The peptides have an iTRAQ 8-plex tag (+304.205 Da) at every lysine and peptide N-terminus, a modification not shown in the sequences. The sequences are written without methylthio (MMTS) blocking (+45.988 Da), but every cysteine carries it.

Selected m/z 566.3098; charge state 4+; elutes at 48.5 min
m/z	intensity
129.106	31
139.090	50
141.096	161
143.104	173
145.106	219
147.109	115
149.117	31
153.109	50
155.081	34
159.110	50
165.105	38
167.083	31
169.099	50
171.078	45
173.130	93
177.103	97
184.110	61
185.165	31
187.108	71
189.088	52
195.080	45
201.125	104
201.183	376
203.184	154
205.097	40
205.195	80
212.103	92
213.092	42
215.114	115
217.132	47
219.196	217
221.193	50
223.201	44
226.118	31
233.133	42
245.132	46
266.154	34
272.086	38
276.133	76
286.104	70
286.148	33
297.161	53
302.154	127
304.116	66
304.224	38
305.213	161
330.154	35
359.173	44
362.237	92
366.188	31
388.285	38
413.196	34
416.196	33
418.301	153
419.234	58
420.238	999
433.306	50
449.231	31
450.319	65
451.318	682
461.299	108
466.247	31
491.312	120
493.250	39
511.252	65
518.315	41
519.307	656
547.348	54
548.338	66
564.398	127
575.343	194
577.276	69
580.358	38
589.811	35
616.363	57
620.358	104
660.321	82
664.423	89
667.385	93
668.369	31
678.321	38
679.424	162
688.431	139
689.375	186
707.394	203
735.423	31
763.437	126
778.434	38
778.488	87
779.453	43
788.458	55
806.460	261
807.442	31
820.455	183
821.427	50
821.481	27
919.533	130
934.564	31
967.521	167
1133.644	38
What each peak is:
451.318 → y1 +K
664.423 → y3 +VN
779.453 → y4 +D
420.238 → b1 +D
519.307 → b2 +V
616.363 → b3 +P
763.437 → b4 +F
820.455 → b5 +G
967.521 → b6 +F
433.306 → y1-H2O
547.348 → y2-H2O
548.338 → y2-NH3
491.312 → a2
577.276 → int(PFGFQ)
678.321 → int(PFGFQT)
305.213 → tag ion
Best match: DVPFGFQTVTSDVNK (confidence 99%)
Precursor error: -2.3 ppm | Matched intensity: 35% | Cleavages seen: 9 of 14 | Protein: Serpin B5 (SERPINB5, P36952) | Protein positions: 65-79 | Precursor neutral mass: 2261.210 Da

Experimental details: Source species: Homo sapiens. Recorded for this sample: strain: Calu-3; material: cells. Protease for the digest: trypsin. The peptides were measured on TripleTOF 5600.